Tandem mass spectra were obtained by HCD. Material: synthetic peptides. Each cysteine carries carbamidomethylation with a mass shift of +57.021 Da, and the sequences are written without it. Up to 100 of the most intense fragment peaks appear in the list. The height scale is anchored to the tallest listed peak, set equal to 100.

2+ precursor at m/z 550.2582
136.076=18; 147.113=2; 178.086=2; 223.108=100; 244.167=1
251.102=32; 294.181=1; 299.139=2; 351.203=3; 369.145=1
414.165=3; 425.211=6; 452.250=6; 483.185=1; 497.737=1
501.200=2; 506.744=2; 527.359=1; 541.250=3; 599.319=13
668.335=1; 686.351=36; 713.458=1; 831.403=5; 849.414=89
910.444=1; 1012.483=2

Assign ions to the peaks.
y1 +K 147.113 | y2 +F 294.181 | y3 +G 351.203 | y4 +T 452.250 | y5 +F 599.319 | y6 +S 686.351 | y7 +Y 849.414 | y7++ 425.211 | y8 +Y 1012.483 | y8++ 506.744 | b2 +SY 251.102 | b3 +Y 414.165 | b4 +S 501.200 | y6-H2O 668.335 | y7-H2O 831.403 | y8-H2O++ 497.737 | b4-H2O 483.185 | a2 223.108 | parent-H2O++ 541.250 | imm Y 136.076

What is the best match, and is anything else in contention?
1. SYYSFTGFK	0.99

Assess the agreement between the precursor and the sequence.
The calculated m/z equals 550.2584; accordingly, the error equals -0.3 ppm.

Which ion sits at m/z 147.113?
m/z 147.113 is due to y1, that is, the last residue (K), charge 1+.

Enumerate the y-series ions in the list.
y1, y2, y3, y4, y5, y6, y7 and y8.

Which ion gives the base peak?
Peak at m/z 223.108, assigned a2: the first 2 residues (SY), charge 1+, minus CO.